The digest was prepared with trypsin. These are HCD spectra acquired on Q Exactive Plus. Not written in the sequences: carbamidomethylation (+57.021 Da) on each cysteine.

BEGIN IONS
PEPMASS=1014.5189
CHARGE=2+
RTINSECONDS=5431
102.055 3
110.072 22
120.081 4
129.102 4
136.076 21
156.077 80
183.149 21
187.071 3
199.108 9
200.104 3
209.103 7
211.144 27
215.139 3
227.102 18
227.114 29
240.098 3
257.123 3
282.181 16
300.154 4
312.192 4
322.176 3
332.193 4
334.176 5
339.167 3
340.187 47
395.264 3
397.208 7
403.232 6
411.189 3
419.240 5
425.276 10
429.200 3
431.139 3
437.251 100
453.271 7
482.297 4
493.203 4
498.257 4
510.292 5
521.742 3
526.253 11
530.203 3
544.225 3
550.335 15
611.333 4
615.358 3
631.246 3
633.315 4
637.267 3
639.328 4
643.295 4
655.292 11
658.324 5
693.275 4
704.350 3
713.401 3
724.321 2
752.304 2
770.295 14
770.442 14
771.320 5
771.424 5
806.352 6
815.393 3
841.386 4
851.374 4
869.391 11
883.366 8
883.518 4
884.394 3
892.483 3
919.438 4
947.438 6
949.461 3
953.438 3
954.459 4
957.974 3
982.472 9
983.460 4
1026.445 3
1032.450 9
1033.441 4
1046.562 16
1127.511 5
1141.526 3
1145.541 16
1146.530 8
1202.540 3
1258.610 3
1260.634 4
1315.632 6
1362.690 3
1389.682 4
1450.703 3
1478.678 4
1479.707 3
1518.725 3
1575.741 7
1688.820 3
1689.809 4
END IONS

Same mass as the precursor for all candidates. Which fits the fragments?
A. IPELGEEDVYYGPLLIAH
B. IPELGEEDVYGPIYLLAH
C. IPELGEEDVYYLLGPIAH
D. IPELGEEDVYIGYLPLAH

Candidate D, IPELGEEDVYIGYLPLAH.

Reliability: 99%
Ion assignments:
imm E	102.055
imm H	110.072
imm Y	136.076
y1	156.077
a2	183.149
internal GE	187.071
internal PE-CO	199.108
y2-H2O	209.103
b2	211.144
internal PE	227.102
y2	227.114
internal PLA	282.181
internal ELG	300.154
a3	312.192
b3-H2O	322.176
internal YIG	334.176
b3	340.187
internal LPLA	395.264
internal PELG	397.208
y4-H2O	419.240
a4	425.276
internal ELGE	429.200
internal GEED	431.139
y4	437.251
b4	453.271
a5	482.297
b5	510.292
internal PELGE	526.253
y5	550.335
b6	639.328
internal PELGEE	655.292
y6	713.401
y8	883.518
y17 2+	957.974
b9	982.472
y9	1046.562
b10-H2O	1127.511
b10	1145.541
b11	1258.610
b12	1315.632
y12	1389.682
a13	1450.703
b13	1478.678
y13	1518.725
y14	1575.741
b15	1688.820
b15 M+1	1689.809